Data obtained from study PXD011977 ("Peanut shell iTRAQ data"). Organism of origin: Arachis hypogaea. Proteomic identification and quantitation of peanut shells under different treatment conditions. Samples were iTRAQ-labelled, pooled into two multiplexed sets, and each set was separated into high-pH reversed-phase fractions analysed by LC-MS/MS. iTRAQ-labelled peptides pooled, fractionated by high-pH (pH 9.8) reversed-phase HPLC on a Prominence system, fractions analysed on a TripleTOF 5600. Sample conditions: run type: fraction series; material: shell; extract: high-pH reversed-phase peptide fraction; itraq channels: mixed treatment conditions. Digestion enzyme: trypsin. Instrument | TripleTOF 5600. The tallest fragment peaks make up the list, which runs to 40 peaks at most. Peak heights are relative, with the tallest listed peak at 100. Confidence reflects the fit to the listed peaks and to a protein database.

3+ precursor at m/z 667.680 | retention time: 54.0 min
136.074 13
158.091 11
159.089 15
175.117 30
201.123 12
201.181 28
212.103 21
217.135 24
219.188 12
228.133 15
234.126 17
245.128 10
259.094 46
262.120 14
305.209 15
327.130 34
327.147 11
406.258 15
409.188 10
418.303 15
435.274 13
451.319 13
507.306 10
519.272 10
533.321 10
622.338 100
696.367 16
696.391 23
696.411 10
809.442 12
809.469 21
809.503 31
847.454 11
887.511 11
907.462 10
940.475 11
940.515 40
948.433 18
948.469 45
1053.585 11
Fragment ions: 158.091 (y1-NH3) | 175.117 (y1) | 212.103 (PN internal) | 228.133 (LN internal) | 234.126 (NF-CO internal) | 262.120 (NF internal) | 327.130 (DPN internal) | 406.258 (b1) | 409.188 (NFF internal) | 435.274 (y3) | 507.306 (b2) | 622.338 (b3) | 696.391 (y5) | 809.469 (y6) | 940.515 (y7) | 948.469 (b6) | 1053.585 (y8)
Peptide call: (+304.21)-TTDPNDIMLNFFLR - 50% / (+304.21)-TTDPNDIMLNFFIR - 50%
Observed mass: 2000.018 Da